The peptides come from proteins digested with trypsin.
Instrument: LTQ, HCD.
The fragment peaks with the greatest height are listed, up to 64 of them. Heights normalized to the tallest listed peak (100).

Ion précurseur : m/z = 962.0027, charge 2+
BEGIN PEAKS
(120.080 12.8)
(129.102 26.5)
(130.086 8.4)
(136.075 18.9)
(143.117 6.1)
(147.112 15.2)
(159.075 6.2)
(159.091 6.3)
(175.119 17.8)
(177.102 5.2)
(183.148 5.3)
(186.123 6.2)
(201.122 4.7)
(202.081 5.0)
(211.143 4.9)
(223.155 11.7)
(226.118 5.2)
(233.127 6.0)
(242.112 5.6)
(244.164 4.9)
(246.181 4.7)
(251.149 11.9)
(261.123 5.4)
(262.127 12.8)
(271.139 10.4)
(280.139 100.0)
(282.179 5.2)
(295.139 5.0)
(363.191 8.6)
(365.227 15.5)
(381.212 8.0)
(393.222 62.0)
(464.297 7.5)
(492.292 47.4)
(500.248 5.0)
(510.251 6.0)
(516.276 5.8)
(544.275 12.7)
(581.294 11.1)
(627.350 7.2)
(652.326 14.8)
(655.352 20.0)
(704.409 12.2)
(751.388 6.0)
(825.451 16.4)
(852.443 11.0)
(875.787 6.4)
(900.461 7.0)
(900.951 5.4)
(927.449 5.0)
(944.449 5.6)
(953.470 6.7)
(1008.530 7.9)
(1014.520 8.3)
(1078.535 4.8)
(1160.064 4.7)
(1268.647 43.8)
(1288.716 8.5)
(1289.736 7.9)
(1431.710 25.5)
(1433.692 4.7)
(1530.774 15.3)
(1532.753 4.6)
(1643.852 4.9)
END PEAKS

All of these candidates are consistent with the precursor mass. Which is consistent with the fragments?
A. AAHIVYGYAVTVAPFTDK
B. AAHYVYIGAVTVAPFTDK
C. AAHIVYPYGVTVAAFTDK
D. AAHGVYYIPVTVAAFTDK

Candidate C.

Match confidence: 0.99
Labelled peaks: 280.139: b3; 393.222: b4; 492.292: b5; 1268.647: y12; 129.102: y1-18; 1431.710: y13; 655.352: b6; 136.075: immonium Y; 365.227: a4; 1530.774: y14; 147.112: y1; 652.326: y6; 120.080: immonium F; 262.127: b3-18; 251.149: internal-HI; 223.155: internal-HI-28; 581.294: y5; 852.443: y8; 130.086: y1-17; 1008.530: y10; 464.297: a5; 510.251: y4; 233.127: internal-YP-28; 751.388: y7; 261.123: internal-YP; 1643.852: y15; 201.122: internal-VT